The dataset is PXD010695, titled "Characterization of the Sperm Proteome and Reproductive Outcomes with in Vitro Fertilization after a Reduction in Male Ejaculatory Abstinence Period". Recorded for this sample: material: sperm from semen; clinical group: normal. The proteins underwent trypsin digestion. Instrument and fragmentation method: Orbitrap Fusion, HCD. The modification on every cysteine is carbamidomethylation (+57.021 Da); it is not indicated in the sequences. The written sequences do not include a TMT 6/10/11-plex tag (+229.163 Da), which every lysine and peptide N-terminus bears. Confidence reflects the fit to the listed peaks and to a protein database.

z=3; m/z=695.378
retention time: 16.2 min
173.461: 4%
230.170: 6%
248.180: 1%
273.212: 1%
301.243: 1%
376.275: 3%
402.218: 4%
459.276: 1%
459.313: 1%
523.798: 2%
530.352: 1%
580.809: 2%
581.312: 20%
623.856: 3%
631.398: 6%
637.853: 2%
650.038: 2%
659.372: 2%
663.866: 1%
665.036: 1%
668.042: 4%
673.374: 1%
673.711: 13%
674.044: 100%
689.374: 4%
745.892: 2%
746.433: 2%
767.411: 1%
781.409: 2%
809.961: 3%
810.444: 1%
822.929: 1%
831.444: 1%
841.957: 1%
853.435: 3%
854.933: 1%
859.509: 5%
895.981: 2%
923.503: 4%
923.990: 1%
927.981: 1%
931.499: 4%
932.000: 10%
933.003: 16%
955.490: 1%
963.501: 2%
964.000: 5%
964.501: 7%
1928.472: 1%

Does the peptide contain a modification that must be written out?
Yes; oxidation on M12.

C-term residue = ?
It is lysine (K).

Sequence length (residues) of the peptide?
Its length is 13 residues.

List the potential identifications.
GDASKEDIDTAM[Oxidation]K (0.99)

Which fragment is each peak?
tag ion (230.170) | y1 (376.275) | b2 (402.218) | b5^2 (459.276) | y2-64 (459.313) | b6^2 (523.798) | y3-64 (530.352) | b7^2 (581.312) | y4-64 (631.398) | b8^2 (637.853) | precursor-64^3 (674.044) | precursor-18^3 (689.374) | b10^2 (745.892) | b11^2 (781.409) | y11-64^2 (809.961) | y11^2 (841.957) | b12^2 (854.933) | y6-64 (859.509) | y6 (923.503)